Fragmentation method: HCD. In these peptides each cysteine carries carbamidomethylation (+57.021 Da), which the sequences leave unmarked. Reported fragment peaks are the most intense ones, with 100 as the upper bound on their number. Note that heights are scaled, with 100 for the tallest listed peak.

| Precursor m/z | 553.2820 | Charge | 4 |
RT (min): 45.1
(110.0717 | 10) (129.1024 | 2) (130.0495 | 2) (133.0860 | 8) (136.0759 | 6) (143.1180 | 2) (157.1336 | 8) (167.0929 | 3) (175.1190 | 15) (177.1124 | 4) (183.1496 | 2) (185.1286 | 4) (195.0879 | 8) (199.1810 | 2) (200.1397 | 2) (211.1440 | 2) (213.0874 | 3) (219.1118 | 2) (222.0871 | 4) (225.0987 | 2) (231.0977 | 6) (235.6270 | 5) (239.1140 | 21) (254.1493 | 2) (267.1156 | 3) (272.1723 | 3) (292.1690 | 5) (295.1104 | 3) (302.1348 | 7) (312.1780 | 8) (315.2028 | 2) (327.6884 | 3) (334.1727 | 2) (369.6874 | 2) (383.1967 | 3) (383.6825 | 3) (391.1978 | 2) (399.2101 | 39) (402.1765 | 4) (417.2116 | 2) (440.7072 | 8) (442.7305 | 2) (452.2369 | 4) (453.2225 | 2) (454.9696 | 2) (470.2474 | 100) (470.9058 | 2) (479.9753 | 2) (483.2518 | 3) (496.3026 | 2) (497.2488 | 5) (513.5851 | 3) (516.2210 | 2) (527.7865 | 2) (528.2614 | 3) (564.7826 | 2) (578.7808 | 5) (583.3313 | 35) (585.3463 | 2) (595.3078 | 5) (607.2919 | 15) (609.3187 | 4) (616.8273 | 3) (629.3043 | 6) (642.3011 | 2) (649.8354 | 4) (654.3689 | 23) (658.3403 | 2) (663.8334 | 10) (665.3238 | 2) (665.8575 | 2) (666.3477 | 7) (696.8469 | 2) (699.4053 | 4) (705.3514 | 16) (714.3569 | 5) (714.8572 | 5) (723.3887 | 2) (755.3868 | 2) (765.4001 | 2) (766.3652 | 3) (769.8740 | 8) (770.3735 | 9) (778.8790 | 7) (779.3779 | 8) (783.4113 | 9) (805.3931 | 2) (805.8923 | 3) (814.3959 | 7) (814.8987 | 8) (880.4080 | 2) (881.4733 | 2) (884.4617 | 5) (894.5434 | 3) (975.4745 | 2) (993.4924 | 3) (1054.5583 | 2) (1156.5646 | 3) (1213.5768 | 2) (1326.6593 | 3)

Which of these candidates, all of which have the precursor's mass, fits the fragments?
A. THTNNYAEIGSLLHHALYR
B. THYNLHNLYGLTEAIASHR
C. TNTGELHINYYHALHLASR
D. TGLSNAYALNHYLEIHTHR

Answer: B
How many b and y ions match? 2 for A, 35 for B, 4 for C and 2 for D.

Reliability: 99%
Peak labels: 110.0717 -> H immonium, 136.0759 -> Y immonium, 157.1336 -> internal AI-CO, 175.1190 -> y1, 185.1286 -> internal AI, 213.0874 -> internal TE-H2O, 225.0987 -> internal SH, 231.0977 -> internal TE, 235.6270 -> y4^2, 239.1140 -> b2, 292.1690 -> y5^2, 302.1348 -> internal TEA, 312.1780 -> y2, 327.6884 -> y6^2, 383.6825 -> b6^2, 391.1978 -> internal YNL, 399.2101 -> y3, 402.1765 -> b3, 440.7072 -> b7^2, 442.7305 -> y8^2, 452.2369 -> y4-H2O, 453.2225 -> y4-NH3, 470.2474 -> y4, 497.2488 -> b8^2, 516.2210 -> b4, 527.7865 -> y10^2, 578.7808 -> b9^2, 583.3313 -> y5, 607.2919 -> b10^2, 609.3187 -> y11^2, 629.3043 -> b5, 654.3689 -> y6, 663.8334 -> b11^2, 665.8575 -> y12^2, 705.3514 -> b12-H2O^2, 714.3569 -> b12^2, 714.8572 -> b12^2 M+1, 765.4001 -> y7-H2O, 766.3652 -> b6, 769.8740 -> b13-H2O^2, 770.3735 -> b13-H2O^2 M+1, 778.8790 -> b13^2, 779.3779 -> b13^2 M+1, 783.4113 -> y7, 805.3931 -> b14-H2O^2, 805.8923 -> b14-H2O^2 M+1, 814.3959 -> b14^2, 814.8987 -> b14^2 M+1, 880.4080 -> b7, 884.4617 -> y8, 975.4745 -> b8-H2O, 993.4924 -> b8, 1054.5583 -> y10, 1156.5646 -> b9, 1213.5768 -> b10, 1326.6593 -> b11